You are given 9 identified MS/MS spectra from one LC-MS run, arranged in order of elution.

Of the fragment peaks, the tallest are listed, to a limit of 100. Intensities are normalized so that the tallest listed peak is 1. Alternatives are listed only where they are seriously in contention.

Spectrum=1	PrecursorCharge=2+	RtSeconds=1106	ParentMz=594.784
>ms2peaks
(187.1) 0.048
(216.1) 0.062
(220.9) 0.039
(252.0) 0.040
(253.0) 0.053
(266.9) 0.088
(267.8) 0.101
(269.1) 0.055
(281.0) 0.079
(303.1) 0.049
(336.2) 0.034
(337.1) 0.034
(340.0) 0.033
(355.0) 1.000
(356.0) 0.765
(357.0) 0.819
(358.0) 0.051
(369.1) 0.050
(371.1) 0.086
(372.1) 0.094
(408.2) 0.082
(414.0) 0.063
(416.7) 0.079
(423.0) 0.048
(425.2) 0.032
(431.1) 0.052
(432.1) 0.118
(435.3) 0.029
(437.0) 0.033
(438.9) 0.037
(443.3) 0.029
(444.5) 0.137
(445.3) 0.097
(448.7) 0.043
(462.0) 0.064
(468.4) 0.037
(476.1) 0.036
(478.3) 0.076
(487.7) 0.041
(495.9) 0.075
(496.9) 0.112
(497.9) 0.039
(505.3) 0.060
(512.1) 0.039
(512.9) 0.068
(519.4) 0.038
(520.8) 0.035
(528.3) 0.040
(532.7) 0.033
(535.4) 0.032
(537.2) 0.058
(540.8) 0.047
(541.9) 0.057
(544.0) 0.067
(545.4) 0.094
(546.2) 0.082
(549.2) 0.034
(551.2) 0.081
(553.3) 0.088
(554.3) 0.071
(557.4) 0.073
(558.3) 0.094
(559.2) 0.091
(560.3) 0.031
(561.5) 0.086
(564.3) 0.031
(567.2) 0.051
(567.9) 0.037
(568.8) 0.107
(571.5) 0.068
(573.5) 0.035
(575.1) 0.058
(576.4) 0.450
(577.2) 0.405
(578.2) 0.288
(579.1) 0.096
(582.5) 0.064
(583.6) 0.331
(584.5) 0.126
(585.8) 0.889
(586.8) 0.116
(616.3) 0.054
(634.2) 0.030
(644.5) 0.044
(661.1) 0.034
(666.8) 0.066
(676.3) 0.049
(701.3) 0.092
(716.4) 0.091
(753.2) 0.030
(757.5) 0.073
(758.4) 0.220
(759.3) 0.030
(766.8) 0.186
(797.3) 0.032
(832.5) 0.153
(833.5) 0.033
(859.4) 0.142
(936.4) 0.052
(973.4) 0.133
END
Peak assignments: 432.1 (y4), 701.3 (y7 +GPD), 758.4 (y8 +G), 859.4 (y9 +T), 973.4 (y10 +N), 216.1 (b2 +NT), 431.1 (b4 +NT), 797.3 (b9-NH3), 585.8 (parent-H2O^2), 759.3 (y8+i)
Suggested sequence: NTNTGGPDGSIR, good, 95%
Molecular formula: C46H77N17O20
Observed mass: 1187.553 Da

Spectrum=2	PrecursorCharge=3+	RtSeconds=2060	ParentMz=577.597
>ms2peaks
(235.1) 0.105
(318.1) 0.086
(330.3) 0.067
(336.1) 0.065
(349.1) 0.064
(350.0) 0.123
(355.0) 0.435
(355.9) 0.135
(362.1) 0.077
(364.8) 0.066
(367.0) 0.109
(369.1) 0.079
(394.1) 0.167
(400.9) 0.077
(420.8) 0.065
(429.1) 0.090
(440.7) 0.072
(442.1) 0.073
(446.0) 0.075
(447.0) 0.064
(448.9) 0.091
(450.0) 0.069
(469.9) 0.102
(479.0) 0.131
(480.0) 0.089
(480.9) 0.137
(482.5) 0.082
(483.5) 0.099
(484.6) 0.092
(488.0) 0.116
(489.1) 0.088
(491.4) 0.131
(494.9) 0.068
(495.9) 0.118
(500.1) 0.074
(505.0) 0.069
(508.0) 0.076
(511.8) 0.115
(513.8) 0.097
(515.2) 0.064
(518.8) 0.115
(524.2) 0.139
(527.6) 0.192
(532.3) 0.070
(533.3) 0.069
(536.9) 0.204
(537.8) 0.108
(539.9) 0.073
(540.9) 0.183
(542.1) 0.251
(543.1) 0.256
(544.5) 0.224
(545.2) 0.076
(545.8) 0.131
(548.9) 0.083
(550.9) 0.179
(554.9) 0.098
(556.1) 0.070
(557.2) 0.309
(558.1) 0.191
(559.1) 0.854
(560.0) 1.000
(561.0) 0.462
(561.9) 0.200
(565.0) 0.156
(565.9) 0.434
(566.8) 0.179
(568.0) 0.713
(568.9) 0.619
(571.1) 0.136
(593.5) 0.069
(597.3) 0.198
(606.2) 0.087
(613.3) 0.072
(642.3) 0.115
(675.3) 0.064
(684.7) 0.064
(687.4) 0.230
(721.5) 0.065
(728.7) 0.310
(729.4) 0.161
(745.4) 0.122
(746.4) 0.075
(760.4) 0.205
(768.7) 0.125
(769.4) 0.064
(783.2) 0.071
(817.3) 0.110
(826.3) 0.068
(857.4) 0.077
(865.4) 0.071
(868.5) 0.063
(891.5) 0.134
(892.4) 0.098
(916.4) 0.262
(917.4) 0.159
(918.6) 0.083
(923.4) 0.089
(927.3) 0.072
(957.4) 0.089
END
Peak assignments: 560.0 (y9^2), 687.4 (y12^2 +PSA), 613.3 (b6), 364.8 (b7^2 +D), 857.4 (b8 +E), 728.7 (b13^2), 524.2 (b5-H2O)
Suggested sequence: GHYPSADEYLNHAEK, good, 90%
Molecular formula: C76H107N21O26
Observed mass: 1729.769 Da

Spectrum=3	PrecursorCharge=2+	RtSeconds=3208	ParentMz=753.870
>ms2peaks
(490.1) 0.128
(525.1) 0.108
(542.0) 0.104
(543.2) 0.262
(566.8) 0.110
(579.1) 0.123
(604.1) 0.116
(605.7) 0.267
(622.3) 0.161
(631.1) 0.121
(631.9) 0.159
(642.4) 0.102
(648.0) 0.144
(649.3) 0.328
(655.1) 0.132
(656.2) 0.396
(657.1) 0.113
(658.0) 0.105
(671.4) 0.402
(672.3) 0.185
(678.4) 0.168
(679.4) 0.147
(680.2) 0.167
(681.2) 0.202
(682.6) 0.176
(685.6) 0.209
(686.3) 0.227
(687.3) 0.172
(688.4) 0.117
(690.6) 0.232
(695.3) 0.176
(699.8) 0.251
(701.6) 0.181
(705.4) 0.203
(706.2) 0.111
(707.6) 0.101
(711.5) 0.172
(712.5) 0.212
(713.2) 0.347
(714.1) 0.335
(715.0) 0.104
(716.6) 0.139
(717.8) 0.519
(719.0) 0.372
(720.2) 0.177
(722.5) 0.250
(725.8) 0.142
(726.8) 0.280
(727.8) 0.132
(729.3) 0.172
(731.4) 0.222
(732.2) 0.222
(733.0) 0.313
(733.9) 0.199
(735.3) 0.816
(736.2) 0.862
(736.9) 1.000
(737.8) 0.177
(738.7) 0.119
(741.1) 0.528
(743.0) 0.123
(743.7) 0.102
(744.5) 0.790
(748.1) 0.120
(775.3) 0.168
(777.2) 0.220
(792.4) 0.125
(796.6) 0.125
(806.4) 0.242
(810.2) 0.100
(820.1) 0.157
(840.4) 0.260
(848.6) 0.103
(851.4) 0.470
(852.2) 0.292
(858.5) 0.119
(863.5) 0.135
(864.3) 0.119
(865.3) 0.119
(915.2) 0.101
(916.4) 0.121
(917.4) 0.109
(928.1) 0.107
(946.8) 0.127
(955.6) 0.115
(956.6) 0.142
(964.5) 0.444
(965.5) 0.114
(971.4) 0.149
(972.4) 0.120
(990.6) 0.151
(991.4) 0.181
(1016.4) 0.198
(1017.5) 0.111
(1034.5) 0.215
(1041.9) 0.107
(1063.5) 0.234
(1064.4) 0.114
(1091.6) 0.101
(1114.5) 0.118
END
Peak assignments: 649.3 (y5), 851.4 (y7 +TT), 964.5 (y8 +I), 1063.5 (y9 +V), 543.2 (b6), 656.2 (b7 +I), 840.4 (b9-H2O), 744.5 (parent-H2O^2), 657.1 (b7+i), 852.2 (y7+i), 965.5 (y8+i), 1064.4 (y9+i)
Suggested sequence: DEAGAVITTPEEFK, good, 90%
Molecular formula: C66H103N15O25
Observed mass: 1505.725 Da

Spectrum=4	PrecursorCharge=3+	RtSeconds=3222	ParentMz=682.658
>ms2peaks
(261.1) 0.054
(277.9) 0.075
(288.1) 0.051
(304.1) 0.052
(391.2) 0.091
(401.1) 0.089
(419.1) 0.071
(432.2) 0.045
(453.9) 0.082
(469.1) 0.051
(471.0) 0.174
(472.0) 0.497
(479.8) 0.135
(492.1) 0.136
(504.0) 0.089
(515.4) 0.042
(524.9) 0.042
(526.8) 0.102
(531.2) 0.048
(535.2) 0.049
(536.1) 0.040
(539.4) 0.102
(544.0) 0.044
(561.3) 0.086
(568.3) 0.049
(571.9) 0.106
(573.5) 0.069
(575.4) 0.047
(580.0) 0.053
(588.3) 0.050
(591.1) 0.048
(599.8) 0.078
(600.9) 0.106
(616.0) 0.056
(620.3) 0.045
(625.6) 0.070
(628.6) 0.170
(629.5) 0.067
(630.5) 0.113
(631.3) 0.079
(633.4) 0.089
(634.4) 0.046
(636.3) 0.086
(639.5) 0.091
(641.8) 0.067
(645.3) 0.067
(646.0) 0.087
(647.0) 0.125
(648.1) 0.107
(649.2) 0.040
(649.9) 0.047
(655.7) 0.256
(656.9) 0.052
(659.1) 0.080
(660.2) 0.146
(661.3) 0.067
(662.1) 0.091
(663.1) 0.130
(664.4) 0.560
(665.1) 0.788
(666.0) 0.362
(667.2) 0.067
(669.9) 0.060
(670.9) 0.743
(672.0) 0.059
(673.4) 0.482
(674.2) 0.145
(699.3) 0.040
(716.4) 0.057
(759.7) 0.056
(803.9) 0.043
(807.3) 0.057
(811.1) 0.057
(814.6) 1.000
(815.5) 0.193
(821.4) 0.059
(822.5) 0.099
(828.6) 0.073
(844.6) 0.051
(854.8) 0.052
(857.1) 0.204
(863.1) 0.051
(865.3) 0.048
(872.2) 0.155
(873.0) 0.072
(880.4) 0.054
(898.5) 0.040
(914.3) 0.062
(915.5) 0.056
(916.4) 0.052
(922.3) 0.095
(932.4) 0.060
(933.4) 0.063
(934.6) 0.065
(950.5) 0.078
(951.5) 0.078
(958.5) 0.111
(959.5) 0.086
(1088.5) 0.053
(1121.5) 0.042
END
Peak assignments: 391.2 (y3 +SER), 492.1 (y4 +T), 958.5 (y9), 479.8 (y9^2), 515.4 (y10^2 +A), 580.0 (y11^2 +E), 630.5 (y12^2 +T), 814.6 (y16^2), 419.1 (b4), 1088.5 (b11), 401.1 (b4-H2O), 872.2 (y17^2 or b18^2), 959.5 (y9+i)
Suggested sequence: (ac)-SSSDPSLATEAPQAAVTSER, firm, 99%
Molecular formula: C83H136N24O36
Observed mass: 2044.952 Da

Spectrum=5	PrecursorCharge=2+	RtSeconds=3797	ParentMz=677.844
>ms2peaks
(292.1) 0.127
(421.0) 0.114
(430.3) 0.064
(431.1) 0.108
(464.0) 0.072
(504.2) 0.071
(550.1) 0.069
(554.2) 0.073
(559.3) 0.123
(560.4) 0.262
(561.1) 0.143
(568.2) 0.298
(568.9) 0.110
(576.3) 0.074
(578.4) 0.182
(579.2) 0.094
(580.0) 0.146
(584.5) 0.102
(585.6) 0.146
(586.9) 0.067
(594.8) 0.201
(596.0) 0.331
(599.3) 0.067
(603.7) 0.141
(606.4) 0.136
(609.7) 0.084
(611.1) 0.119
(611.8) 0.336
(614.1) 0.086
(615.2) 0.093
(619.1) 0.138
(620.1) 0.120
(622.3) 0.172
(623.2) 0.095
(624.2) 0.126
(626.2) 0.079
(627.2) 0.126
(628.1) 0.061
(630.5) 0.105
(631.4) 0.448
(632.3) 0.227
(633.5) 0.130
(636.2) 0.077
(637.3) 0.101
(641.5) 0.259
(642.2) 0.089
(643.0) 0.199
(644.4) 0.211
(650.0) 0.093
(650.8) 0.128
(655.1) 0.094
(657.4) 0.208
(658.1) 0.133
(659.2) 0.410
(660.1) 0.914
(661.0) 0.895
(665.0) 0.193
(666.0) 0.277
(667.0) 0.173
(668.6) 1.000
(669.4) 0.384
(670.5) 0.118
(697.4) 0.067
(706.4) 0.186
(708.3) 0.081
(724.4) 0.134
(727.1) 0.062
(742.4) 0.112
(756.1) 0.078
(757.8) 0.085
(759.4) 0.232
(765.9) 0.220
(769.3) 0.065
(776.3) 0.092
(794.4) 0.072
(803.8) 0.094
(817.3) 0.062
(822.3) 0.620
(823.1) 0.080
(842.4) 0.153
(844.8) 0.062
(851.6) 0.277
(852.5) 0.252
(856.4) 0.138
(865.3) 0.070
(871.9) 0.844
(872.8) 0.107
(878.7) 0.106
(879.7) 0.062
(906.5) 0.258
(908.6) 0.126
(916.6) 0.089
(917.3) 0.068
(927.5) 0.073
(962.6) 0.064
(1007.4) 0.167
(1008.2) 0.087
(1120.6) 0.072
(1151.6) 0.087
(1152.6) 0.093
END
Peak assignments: 631.4 (y6), 759.4 (y7 +Q), 906.5 (y8 +F), 1007.4 (y9 +T), 504.2 (y9^2), 1120.6 (y10 +L), 724.4 (b6), 1151.6 (b10), 578.4 (b5-H2O), 706.4 (b6-H2O), 668.6 (parent-H2O^2), 632.3 (y6+i), 1008.2 (y9+i)
Suggested sequence: FSLTFQPC(cam)GLGK, firm, 99%
Molecular formula: C62H95N15O17S
Observed mass: 1353.673 Da

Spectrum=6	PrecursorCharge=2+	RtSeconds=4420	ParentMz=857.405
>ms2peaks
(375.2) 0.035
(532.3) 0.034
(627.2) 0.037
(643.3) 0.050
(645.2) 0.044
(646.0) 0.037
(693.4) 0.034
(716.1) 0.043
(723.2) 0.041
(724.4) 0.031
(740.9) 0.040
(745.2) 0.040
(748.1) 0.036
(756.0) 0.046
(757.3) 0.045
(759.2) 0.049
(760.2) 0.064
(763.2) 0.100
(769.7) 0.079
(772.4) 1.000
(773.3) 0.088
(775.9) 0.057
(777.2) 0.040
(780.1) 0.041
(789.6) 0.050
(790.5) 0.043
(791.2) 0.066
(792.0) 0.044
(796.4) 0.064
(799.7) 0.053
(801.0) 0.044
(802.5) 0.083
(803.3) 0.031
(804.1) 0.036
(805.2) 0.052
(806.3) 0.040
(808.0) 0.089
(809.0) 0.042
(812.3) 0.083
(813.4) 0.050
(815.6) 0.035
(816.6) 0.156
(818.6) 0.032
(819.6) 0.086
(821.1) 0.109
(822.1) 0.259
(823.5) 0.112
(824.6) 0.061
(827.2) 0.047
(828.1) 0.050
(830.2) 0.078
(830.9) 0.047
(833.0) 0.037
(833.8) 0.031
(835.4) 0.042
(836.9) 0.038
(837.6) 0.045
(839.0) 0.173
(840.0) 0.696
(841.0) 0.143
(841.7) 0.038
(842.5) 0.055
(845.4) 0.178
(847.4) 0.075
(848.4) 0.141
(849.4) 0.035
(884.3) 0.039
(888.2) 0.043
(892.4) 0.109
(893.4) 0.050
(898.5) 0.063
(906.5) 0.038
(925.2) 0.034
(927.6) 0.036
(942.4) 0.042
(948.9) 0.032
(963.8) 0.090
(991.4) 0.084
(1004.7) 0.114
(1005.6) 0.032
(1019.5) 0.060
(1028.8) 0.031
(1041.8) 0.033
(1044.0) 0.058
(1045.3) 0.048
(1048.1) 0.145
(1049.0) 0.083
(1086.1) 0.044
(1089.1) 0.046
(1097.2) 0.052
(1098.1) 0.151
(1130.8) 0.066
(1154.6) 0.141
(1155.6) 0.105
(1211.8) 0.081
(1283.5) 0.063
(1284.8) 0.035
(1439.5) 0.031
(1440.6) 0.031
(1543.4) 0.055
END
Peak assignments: 763.2 (y7), 892.4 (y8 +E), 991.4 (y9 +V), 1154.6 (y10 +Y), 1283.5 (y11 +E), 772.4 (y13^2 +PY), 723.2 (b6), 822.1 (b7 +V), 1439.5 (b12), 745.2 (y7-H2O), 848.4 (parent-H2O^2), 893.4 (y8+i), 1155.6 (y10+i), 1440.6 (b12+i)
Suggested sequence: GLPYEYVEEDLMAGK, firm, 99%
Molecular formula: C77H116N16O26S
Observed mass: 1712.795 Da

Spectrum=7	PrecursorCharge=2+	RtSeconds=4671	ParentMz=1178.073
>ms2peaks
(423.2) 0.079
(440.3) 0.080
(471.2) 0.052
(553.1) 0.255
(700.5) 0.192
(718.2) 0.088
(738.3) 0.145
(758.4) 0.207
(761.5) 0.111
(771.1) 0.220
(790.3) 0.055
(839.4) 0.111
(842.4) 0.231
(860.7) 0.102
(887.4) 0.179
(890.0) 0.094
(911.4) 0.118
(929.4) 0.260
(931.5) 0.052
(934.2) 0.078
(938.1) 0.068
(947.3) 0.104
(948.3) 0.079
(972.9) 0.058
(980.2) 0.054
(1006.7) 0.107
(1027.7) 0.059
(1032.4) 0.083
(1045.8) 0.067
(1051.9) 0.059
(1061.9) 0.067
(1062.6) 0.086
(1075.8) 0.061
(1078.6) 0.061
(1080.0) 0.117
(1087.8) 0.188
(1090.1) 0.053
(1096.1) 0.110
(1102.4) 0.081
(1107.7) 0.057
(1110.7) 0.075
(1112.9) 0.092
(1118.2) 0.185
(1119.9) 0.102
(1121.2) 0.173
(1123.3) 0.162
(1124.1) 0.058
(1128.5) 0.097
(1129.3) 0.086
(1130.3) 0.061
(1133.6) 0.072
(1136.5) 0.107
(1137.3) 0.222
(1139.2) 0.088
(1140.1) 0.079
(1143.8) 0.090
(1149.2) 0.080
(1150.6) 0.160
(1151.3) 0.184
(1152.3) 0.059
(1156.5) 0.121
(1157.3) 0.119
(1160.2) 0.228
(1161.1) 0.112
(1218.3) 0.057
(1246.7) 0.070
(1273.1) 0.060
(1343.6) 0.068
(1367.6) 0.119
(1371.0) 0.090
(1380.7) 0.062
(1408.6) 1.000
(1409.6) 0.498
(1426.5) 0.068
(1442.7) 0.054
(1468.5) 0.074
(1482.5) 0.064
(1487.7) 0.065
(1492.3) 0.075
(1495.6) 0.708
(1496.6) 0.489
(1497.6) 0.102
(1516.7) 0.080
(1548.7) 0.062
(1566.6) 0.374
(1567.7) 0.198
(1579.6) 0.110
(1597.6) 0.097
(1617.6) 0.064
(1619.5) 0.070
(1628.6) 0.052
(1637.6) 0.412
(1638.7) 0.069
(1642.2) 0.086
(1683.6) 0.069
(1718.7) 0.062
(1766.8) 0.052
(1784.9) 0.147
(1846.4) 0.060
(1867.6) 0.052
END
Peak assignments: 738.3 (y6), 839.4 (y7 +T), 1408.6 (y12), 1495.6 (y13 +S), 1566.6 (y14 +A), 1637.6 (y15 +A), 1784.9 (y16 +F), 718.2 (b7), 947.3 (b10 +AAS), 1516.7 (b15), 1617.6 (b16 +T), 1718.7 (b17 +T), 1548.7 (y14-H2O), 1619.5 (y15-H2O), 1766.8 (y16-H2O), 553.1 (b6-H2O), 700.5 (b7-H2O), 771.1 (b8-H2O), 842.4 (b9-H2O), 929.4 (b10-H2O), 761.5 (a8), 948.3 (b10+i), 1409.6 (y12+i), 1496.6 (y13+i), 1567.7 (y14+i), 1638.7 (y15+i)
Suggested sequence: SVAAELFAASPDDLETTYEAVR, good, 90%
Molecular formula: C103H159N25O38
Observed mass: 2354.131 Da

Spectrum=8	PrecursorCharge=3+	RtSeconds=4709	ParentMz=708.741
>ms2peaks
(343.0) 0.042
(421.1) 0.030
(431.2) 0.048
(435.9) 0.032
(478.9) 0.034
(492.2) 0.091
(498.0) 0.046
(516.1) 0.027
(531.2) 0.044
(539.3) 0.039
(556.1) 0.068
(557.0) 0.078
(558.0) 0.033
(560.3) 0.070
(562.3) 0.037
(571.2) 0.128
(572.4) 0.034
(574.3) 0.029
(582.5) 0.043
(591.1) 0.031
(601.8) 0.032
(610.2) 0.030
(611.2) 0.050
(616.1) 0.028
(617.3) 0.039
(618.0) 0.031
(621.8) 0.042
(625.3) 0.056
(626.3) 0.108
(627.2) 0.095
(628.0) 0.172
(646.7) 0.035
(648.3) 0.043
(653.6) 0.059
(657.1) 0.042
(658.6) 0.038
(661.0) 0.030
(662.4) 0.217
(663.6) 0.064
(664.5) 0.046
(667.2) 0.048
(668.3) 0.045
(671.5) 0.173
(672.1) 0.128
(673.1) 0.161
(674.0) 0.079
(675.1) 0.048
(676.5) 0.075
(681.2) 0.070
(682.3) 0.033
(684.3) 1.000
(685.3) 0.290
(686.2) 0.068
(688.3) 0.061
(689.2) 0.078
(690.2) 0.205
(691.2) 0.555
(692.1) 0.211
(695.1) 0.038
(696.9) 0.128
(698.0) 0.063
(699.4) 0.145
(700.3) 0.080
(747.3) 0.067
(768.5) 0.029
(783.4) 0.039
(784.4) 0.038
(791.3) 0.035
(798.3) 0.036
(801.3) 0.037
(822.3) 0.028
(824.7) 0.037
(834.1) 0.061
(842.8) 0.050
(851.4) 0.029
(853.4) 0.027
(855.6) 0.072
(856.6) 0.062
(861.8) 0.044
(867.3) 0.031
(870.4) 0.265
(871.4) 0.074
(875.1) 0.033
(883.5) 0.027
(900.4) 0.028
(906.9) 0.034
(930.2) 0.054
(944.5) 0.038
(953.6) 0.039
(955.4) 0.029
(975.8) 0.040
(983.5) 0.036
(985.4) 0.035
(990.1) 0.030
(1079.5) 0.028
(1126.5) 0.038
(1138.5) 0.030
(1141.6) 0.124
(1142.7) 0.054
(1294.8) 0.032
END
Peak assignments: 684.3 (y6), 783.4 (y7 +V), 870.4 (y8 +S), 983.5 (y9 +I), 492.2 (y9^2), 883.5 (y16^2), 699.4 (b7), 1141.6 (b11), 628.0 (b12^2 +I), 671.5 (b13^2 +S), 662.4 (b13-H2O^2), 571.2 (b6 or b11^2), 685.3 (y6+i), 700.3 (b7+i), 871.4 (y8+i), 1142.7 (b11+i)
Suggested sequence: GDVSVLKPTLMISVPAILDR, firm, 99%
Molecular formula: C95H166N24O28S
Observed mass: 2123.201 Da

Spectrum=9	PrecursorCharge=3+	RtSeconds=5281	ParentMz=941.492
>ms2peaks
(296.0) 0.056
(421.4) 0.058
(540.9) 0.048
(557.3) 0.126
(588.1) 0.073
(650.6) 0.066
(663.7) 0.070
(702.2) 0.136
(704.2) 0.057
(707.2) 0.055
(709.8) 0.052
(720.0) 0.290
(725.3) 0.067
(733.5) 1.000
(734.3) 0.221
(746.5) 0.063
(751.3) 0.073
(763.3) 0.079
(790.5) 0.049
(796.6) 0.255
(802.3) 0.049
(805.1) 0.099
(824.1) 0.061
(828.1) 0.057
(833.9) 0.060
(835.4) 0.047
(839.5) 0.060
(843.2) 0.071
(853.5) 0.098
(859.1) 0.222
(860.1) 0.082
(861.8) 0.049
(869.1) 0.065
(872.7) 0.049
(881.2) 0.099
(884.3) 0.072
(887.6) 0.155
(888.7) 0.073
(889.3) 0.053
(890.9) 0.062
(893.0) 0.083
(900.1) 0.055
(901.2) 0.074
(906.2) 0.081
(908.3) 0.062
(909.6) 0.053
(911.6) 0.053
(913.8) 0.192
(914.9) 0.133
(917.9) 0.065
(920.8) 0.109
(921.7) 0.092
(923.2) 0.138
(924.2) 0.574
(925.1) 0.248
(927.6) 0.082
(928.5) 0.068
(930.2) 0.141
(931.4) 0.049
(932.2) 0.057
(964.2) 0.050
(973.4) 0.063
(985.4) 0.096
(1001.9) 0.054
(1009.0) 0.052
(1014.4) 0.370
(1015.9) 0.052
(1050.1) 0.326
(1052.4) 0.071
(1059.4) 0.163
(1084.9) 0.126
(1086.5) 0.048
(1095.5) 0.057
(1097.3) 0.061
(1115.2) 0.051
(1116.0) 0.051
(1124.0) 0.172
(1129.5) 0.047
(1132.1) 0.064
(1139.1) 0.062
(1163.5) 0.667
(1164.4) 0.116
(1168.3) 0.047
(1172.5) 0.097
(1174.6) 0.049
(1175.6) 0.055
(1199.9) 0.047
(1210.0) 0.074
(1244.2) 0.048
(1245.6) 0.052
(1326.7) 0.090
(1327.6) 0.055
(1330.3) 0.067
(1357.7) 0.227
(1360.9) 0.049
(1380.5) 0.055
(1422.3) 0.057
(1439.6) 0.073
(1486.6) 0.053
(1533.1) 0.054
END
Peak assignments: 1174.6 (y12), 733.5 (y15^2 +PPP), 920.8 (y18^2 +FDL), 985.4 (y19^2 +E), 1014.4 (y20^2 +G), 1084.9 (y22^2 +AA), 796.6 (b9), 853.5 (b10 +G), 1129.5 (b12 +EF), 1357.7 (b14 +DL), 1059.4 (y11-H2O)
Suggested sequence: DLVAAALAAGEFDLPPPPPAPAAEEPAPK, good, 90%
Molecular formula: C130H200N30O40
Observed mass: 2821.454 Da

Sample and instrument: Digestion protease: trypsin. Fragmentation technique: CID. Expect fragment mass errors of up to 0.5 m/z.